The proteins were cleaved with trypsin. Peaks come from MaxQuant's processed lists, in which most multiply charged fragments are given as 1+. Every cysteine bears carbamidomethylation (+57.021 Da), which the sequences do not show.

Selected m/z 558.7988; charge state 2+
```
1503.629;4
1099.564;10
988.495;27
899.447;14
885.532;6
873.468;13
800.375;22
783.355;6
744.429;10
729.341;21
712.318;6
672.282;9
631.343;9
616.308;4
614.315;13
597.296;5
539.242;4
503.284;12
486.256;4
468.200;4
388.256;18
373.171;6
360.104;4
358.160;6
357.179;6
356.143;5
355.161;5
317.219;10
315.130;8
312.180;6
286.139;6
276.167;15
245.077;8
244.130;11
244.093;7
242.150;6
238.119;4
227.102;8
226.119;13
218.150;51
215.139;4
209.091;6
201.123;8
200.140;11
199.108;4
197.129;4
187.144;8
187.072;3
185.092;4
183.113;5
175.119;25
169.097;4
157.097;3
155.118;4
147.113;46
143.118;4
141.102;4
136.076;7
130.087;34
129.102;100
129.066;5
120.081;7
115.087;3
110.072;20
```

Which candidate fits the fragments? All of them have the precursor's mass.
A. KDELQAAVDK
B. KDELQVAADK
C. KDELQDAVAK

Which one? C, KDELQDAVAK. b and y ions with a match: 10 for A, 10 for B and 16 for C.

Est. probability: 0.99
Peak assignments: y1-H2O 129.102; y1-NH3 130.087; y1 147.113; DA internal 187.072; y2-H2O 200.140; y2-NH3 201.123; y2 218.150; b2-H2O 226.119; b2-NH3 227.102; LQ internal 242.150; QD internal 244.093; b2 244.130; DE internal 245.077; DAV internal 286.139; QDA internal 315.130; y3 317.219; b3-H2O 355.161; b3-NH3 356.143; LQD internal 357.179; DEL internal 358.160; b3 373.171; y4 388.256; b4 486.256; y5 503.284; b5 614.315; y6 631.343; b6-NH3 712.318; b6 729.341; y7 744.429; b7-NH3 783.355; b7 800.375; y8 873.468; b8 899.447; y9 988.495